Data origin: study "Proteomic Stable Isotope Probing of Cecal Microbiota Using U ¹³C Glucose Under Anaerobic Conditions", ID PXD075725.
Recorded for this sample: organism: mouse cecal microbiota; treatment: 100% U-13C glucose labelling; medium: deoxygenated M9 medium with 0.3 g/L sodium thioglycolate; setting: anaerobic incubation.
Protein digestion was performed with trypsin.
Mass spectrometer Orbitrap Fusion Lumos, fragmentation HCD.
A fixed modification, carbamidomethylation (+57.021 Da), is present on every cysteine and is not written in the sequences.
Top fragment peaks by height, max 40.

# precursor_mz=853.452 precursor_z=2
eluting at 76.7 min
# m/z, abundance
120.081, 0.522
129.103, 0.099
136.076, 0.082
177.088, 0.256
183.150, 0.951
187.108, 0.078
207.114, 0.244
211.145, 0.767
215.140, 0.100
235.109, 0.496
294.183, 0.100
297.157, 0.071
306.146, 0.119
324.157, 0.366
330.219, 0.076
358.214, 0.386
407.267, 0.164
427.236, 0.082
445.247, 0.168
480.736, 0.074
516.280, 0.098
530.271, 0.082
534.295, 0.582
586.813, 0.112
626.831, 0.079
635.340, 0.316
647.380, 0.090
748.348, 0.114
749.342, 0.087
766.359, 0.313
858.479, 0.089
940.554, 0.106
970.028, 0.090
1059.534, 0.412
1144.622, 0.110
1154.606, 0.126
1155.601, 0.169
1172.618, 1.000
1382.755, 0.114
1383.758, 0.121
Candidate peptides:
1. KGSMFNTPPVLPIFSA: good
Elemental formula: C80H124N18O21S; Intensity explained: 91%; Bonds covered: 7 of 15; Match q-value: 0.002; Neutral mass: 1704.889 Da; Peptide ends: one end was not made by the enzyme; Order not fixed by the main ion series: K1-T7, S15-A16
Interpreted peaks: Imm-F at 120.081, y2 at 177.088, internal-LP-CO at 183.150, internal-FS-CO at 207.114, internal-LP at 211.145, internal-FS at 235.109, internal-PPV at 294.183, y3-H2O at 306.146, y3 at 324.157, internal-PIF at 358.214, internal-PPVL at 407.267, internal-PIFS at 445.247, b9 2+ at 480.736, y5-H2O at 516.280, b10 2+ at 530.271, y5 at 534.295, b11 2+ at 586.813, b12-NH3 2+ at 626.831, b12 2+ at 635.340, y6 at 647.380, b7-H2O at 748.348, b7 at 766.359, y9 at 940.554, b10 at 1059.534, a11 at 1144.622, b11-H2O at 1154.606, b11-NH3 at 1155.601, b11 at 1172.618, b13 at 1382.755, b13 M+1 at 1383.758